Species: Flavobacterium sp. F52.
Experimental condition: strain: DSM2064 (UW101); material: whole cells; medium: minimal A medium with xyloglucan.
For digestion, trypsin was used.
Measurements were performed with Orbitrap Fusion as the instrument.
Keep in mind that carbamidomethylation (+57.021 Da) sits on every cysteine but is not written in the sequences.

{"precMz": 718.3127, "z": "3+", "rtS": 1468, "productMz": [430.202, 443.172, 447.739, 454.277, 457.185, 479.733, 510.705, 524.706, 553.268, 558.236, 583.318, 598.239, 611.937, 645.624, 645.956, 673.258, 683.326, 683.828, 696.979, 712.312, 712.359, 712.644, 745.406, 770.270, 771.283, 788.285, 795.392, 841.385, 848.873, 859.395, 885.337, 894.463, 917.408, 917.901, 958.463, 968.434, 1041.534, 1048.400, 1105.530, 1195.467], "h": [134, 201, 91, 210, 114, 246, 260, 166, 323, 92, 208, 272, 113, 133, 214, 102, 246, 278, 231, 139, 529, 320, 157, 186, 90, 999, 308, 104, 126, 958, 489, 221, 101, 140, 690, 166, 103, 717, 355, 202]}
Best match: SMTHTDDPYFVM[Oxidation]EEHLGK
How sure: 0.99
Mods: oxidation on M12
Monoisotopic mass: 2151.9241 Da
Error: -3.7 ppm
Share of listed intensity explained: 94%
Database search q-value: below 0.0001
Ion assignments:
430.202  y7²⁺
443.172  b8²⁺
447.739  y8-CH4SO²⁺
454.277  y4
457.185  b4
479.733  y8²⁺
524.706  b9²⁺
553.268  y9²⁺
558.236  b5
583.318  y5
598.239  b10²⁺
611.937  y15³⁺
645.624  y16³⁺
645.956  y16³⁺ M+1
673.258  b6
683.326  y11²⁺
683.828  y11²⁺ M+1
696.979  precursor-CH4SO³⁺
712.312  precursor-H2O³⁺
712.359  y6
712.644  precursor-NH3³⁺
770.270  b7-H2O
788.285  b7
795.392  y7-CH4SO
841.385  y7-H2O
848.873  y14²⁺
859.395  y7
885.337  b8
894.463  y8-CH4SO
917.408  y15²⁺
917.901  y15²⁺ M+1
958.463  y8
1041.534  y9-CH4SO
1048.400  b9
1105.530  y9
1195.467  b10